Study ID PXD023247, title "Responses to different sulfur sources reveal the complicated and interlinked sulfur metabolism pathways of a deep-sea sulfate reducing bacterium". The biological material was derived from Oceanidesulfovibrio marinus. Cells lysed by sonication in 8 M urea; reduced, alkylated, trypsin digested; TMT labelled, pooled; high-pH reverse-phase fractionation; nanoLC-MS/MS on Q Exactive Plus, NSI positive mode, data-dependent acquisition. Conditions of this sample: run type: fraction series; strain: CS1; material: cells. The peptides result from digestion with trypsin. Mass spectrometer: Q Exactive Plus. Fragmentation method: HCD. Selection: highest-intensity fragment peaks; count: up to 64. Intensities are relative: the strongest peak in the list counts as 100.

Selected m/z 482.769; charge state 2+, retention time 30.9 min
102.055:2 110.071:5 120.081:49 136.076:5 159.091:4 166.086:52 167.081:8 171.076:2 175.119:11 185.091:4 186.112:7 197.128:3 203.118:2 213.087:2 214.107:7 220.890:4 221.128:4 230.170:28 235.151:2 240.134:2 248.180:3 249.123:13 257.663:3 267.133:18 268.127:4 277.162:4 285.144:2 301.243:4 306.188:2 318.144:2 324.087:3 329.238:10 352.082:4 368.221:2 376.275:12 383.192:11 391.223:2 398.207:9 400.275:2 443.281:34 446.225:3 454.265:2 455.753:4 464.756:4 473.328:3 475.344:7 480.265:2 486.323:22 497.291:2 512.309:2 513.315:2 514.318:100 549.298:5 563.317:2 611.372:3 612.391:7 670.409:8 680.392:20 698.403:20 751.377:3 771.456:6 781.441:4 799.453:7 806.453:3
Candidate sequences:
  (tmt)-VNAPSTF 99%
Modified residues: a TMT 6/10/11-plex tag on the N-terminus | Monoisotopic mass: 963.5228 Da | Matched intensity: 70% | Bond coverage: 6 of 6 | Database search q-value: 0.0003
Annotated peaks:
| m/z | ion |
|---|---|
| 120.081 | immonium F |
| 166.086 | y1 |
| 167.081 | internal-PS-H2O |
| 185.091 | internal-PS |
| 230.170 | tag ion |
| 249.123 | y2-H2O |
| 267.133 | y2 |
| 301.243 | a1 |
| 329.238 | b1 |
| 443.281 | b2 |
| 486.323 | a3 |
| 497.291 | b3-NH3 |
| 514.318 | b3 |
| 611.372 | b4 |
| 670.409 | a5 |
| 680.392 | b5-H2O |
| 698.403 | b5 |
| 771.456 | a6 |
| 781.441 | b6-H2O |
| 799.453 | b6 |